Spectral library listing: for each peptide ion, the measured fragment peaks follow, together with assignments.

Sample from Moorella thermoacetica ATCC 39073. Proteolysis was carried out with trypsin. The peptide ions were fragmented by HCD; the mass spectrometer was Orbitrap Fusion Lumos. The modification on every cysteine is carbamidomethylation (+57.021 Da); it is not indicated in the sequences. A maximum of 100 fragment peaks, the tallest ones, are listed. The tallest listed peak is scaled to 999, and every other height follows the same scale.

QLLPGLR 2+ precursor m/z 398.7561
(110.071, 60)
(120.081, 87)
(127.050, 30)
(129.065, 40)
(129.103, 83)
(130.086, 32)
(136.076, 101)
(141.065, 41)
(143.118, 49) "int. GL-CO"
(145.097, 89)
(147.112, 38)
(155.081, 54) "int. PG"
(157.097, 122)
(157.134, 22)
(158.092, 39) "y1-NH3"
(159.113, 79)
(169.097, 22)
(169.134, 30)
(171.112, 29) "int. GL"
(172.071, 30)
(173.092, 64)
(173.128, 47)
(175.119, 241) "y1"
(178.235, 56)
(178.254, 143)
(181.097, 25)
(183.113, 27)
(183.149, 23)
(185.129, 22)
(185.165, 37)
(186.088, 33)
(187.071, 65)
(187.108, 130)
(196.145, 262)
(197.128, 192)
(199.072, 22)
(199.108, 36)
(199.180, 56)
(201.123, 41)
(212.103, 25)
(213.087, 21)
(214.155, 181) "a2"
(221.642, 283) "y4++"
(224.139, 232) "b2-H2O"
(225.097, 39)
(225.123, 58) "b2-NH3"
(226.082, 46)
(227.066, 41)
(227.102, 22)
(228.134, 20)
(229.119, 28)
(240.134, 24)
(242.150, 83) "b2"
(243.135, 115)
(246.157, 22)
(252.135, 24)
(254.150, 39)
(258.147, 30)
(262.120, 32)
(262.151, 28)
(262.605, 23)
(268.130, 34)
(268.165, 54) "int. LPG"
(282.180, 30)
(285.159, 22)
(285.191, 25)
(286.140, 117)
(288.203, 33) "y2"
(297.120, 39)
(297.609, 23)
(299.172, 45)
(300.155, 191)
(300.192, 52)
(311.174, 21)
(328.198, 22) "y3-NH3"
(335.099, 24)
(337.222, 65) "b3-H2O"
(345.225, 130) "y3"
(353.216, 65)
(353.627, 21)
(355.234, 25) "b3"
(362.662, 49)
(380.157, 27)
(382.188, 24)
(382.243, 25)
(389.749, 156) "p-H2O++"
(408.226, 20)
(425.251, 124) "y4-NH3"
(442.278, 999) "y4"
(477.241, 20)
(494.184, 23)
(511.192, 28)
(512.191, 30)
(537.350, 31)
(538.336, 22) "y5-NH3"
(555.362, 395) "y5"
(571.293, 47)
(654.306, 19)
(668.445, 56) "y6"
(684.370, 24)
Probability: 0.99